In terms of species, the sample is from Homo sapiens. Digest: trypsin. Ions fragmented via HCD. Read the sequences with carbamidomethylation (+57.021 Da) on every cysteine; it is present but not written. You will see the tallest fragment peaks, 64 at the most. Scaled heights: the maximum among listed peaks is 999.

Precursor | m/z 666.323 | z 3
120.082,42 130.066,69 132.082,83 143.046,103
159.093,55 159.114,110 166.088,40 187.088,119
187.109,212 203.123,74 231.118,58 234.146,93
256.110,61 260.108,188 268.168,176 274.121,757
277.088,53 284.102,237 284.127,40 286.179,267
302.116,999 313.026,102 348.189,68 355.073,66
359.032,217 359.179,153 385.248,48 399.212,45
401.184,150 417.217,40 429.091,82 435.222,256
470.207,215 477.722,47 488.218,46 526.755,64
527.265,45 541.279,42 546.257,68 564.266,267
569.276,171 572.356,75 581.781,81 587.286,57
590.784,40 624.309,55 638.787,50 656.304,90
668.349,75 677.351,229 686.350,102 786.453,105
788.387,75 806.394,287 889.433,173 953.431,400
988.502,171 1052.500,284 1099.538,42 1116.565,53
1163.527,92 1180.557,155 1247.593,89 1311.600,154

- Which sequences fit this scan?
  DWVSVVMQVM(ox)ELESNSK
P(correct): 0.99
Next best: none close

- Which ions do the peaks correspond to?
  159.093 = W immonium; 159.114 = int VS-CO; 166.088 = y3-NH3++; 187.109 = int VS; 203.123 = int VM-CO; 231.118 = int VM; 234.146 = y2; 260.108 = int MQ; 268.168 = int VSV-H2O; 274.121 = a2; 277.088 = int M(ox)E; 284.102 = b2-H2O; 286.179 = int VSV; 302.116 = b2; 348.189 = y3; 359.179 = int VMQ; 385.248 = int VSVV; 401.184 = b3; 417.217 = int SVVM; 435.222 = y4; 470.207 = b4-H2O; 488.218 = b4; 526.755 = y9++; 546.257 = y5-H2O; 564.266 = y5; 569.276 = b5-H2O; 581.781 = y10-H2O++; 587.286 = b5; 590.784 = y10++; 624.309 = y11-CH4SO++; 656.304 = y11++; 668.349 = b6-H2O; 677.351 = y6; 686.350 = b6; 788.387 = y7-H2O; 806.394 = y7; 889.433 = y8-CH4SO; 953.431 = y8; 988.502 = y9-CH4SO; 1052.500 = y9; 1116.565 = y10-CH4SO; 1163.527 = y10-NH3; 1180.557 = y10; 1311.600 = y11

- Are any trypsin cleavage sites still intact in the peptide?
  No missed cleavages.